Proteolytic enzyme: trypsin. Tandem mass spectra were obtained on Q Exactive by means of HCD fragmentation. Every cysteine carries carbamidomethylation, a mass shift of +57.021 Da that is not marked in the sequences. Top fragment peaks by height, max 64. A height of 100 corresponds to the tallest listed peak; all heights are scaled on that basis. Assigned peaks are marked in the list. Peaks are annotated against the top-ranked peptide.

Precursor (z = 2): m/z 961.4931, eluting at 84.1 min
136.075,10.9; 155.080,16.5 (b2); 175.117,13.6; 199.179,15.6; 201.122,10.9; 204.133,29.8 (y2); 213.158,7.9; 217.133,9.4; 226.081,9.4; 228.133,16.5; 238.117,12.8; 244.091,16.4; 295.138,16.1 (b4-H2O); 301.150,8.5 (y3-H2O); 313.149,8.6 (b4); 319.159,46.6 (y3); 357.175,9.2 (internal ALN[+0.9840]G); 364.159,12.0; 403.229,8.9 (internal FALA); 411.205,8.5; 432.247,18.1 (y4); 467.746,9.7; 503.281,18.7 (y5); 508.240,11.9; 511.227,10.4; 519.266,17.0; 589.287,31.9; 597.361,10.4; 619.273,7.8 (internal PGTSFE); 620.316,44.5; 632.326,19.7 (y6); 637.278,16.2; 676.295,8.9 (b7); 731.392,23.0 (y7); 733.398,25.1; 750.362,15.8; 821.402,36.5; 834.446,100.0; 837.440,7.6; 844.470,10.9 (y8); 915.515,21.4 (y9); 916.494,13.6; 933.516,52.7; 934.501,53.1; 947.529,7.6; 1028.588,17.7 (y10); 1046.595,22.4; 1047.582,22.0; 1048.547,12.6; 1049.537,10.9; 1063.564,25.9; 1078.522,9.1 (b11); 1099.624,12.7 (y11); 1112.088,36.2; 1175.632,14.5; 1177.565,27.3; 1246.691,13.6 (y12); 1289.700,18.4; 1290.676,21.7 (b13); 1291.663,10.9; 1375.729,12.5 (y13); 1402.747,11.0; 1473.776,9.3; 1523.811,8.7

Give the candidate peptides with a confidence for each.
{"GPGTSFEFALAIVEALN[+0.9840]GK": "high"}

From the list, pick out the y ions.
y2, y3, y4, y5, y6, y7, y8, y9, y10, y11, y12 and y13.

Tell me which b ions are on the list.
b2, b4, b7, b11 and b13.

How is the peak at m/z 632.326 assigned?
m/z 632.326 is due to y6, that is, the last 6 residues (EALNGK), charge 1+.

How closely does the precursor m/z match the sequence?
theoretical_mz=961.4989; error=-6.1 ppm.